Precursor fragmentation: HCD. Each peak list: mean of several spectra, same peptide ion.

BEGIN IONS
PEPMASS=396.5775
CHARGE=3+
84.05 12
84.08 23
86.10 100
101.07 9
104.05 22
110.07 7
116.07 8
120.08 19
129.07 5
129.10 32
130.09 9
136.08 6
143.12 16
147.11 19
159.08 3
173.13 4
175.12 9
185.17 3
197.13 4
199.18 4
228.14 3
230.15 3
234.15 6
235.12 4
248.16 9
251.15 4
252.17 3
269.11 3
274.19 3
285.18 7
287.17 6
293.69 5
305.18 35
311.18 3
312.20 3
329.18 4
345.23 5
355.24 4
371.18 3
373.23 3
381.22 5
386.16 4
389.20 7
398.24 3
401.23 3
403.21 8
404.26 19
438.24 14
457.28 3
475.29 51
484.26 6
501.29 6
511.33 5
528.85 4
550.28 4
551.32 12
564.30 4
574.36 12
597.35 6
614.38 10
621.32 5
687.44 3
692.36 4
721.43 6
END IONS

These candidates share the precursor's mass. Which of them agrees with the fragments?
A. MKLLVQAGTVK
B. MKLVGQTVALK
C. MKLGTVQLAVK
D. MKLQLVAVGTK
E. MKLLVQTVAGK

Option D.

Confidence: confident
Ions assigned: 147.11 is y1; 248.16 is y2; 305.18 is y3; 404.26 is y4; 475.29 is y5; 574.36 is y6; 687.44 is y7; 528.85 is y10(2+); 373.23 is b3; 501.29 is b4; 251.15 is b4(2+); 614.38 is b5; 129.10 is y1-H2O; 130.09 is y1-NH3; 230.15 is y2-H2O; 116.07 is y2-NH3(2+); 287.17 is y3-H2O; 457.28 is y5-H2O; 484.26 is b4-NH3; 597.35 is b5-NH3; 159.08 is internal-GT; 228.14 is internal-AVG; 329.18 is internal-AVGT; 355.24 is internal-LQL; 84.05 is Imm-Q-NH3; 84.08 is Imm-K-NH3; 86.10 is Imm-L/I; 101.07 is Imm-Q; 104.05 is Imm-M